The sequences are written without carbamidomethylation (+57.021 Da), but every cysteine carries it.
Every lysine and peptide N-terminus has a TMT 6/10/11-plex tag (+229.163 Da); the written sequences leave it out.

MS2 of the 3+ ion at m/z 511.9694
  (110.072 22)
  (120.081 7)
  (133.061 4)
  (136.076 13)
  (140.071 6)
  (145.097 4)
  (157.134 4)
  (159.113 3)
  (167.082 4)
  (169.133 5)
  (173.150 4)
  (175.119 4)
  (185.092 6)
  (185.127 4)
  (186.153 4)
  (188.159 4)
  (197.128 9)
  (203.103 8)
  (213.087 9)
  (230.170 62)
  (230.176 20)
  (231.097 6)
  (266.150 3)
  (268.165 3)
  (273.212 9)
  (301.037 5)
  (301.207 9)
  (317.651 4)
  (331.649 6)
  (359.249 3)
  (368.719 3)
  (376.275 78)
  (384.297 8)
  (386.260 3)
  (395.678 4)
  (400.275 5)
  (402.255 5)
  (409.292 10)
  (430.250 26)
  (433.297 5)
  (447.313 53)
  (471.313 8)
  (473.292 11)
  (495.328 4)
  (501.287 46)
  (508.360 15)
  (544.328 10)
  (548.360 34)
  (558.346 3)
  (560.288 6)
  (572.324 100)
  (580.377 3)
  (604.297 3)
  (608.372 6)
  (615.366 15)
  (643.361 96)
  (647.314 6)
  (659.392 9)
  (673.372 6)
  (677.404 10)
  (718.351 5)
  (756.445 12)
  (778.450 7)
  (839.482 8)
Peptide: AEAAALTETAK
How sure: very high, 99%
Precursor error: +3.1 ppm | Intensity explained: 72% | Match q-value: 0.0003 | Protein match: ATP-binding cassette sub-family C member 4 (ABCC4, O15439) | Residues: 1279-1289 | Organism: Homo sapiens | Observed mass: 1532.886 Da | Order not fixed by the main ion series: none
Annotated peaks:
mz,ion
157.134,internal-AL-CO
185.127,internal-AL
203.103,internal-TE-CO
213.087,internal-TE-H2O
230.170,tag ion
231.097,internal-TE
273.212,a1
301.207,b1
359.249,y1-NH3
376.275,y1
402.255,a2
430.250,b2
447.313,y2
473.292,a3
501.287,b3
544.328,a4
548.360,y3
572.324,b4
615.366,a5
643.361,b5
659.392,y4-H2O
677.404,y4
756.445,b6
778.450,y5
839.482,b7-H2O

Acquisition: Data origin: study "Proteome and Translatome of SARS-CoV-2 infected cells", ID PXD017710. Biological source: Homo sapiens. The digest was prepared with trypsin. Peptides were fragmented with HCD and the spectra were recorded on Q Exactive HF.